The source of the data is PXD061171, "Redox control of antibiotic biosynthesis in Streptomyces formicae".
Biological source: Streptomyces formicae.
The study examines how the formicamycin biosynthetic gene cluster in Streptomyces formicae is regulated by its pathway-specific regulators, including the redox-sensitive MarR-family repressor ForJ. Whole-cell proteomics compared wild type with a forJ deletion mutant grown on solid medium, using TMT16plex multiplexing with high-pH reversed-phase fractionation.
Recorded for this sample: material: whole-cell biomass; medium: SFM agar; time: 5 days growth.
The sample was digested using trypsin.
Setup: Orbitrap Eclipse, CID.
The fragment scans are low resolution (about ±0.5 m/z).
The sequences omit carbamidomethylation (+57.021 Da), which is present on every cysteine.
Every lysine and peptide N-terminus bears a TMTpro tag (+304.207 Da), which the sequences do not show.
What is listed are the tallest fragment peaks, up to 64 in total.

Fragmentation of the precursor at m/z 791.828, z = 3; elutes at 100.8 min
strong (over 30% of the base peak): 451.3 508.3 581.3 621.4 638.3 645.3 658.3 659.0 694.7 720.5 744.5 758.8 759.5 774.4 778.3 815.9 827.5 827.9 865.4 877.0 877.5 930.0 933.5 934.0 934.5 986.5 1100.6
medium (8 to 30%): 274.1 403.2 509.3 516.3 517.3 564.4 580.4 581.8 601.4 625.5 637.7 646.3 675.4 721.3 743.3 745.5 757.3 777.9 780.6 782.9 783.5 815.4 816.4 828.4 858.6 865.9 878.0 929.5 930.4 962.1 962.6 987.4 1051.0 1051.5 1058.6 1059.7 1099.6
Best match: RLTALLLDDPAAVVLGK
Estimated confidence: high, 99%
Lower-ranked matches: nothing close
Modified residues: only the fixed ones | Backbone bonds with an ion: 8 of 16 | Species: Streptomyces formicae | Order taken from the database: R1-T3, A4-L7, P10-A12
Peak labels: 877.5: b14^2, 934.0: b15^2, 508.3: y2, 827.9: b13^2, 621.4: y3, 658.3: b9^2, 720.5: y4, 645.3: y10^2, 451.3: y1, 778.3: b12^2, 509.3: y2 13C, 675.4: b3, 1058.6: y8, 962.1: b16^2, 1059.7: y8 13C, 721.3: y4 13C